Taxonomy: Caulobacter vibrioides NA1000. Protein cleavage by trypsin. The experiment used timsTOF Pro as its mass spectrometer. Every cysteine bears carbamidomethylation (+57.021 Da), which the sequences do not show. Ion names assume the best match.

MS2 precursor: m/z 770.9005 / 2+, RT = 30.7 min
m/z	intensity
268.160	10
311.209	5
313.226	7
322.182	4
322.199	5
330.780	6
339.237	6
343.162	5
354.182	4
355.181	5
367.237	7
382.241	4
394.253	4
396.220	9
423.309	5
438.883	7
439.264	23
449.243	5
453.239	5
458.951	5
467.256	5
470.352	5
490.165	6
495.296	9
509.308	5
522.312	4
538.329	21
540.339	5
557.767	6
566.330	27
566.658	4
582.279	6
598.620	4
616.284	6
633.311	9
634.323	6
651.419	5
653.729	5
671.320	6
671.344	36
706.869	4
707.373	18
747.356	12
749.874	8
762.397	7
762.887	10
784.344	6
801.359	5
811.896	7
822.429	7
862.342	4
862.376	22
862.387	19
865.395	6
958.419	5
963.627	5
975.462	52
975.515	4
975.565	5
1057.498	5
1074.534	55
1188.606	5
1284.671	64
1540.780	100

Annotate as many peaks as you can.
y2+ +FR = 322.18 | y5+ +SSH = 633.31 | y6+ +N = 747.36 | y7+ +D = 862.38 | y8+ +I = 975.46 | y9+ +V = 1074.53 | y11+ +PI = 1284.67 | y12++ +G = 671.34 | y13++ +A = 706.87 | b5+ = 354.18 | b6+ +I = 467.26 | b7+ +V = 566.33 | y5-NH3+ = 616.28 | y8-NH3+ = 958.42 | y9-NH3+ = 1057.50 | y11-NH3++ = 634.32 | b6-H2O+ = 449.24 | a6+ = 439.26 | p-NH3++ = 762.40 | p+ = 1540.78 | int(IDN) = 343.16 | int(GPIV) = 367.24

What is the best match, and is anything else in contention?
1) GAAGPIVIDNSSHFR (99%)

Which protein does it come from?
Aspartate-semialdehyde dehydrogenase (B7Z12_08955, A0A258D7R4), residues 85 to 99 (not unique: other genes encoding it, 1).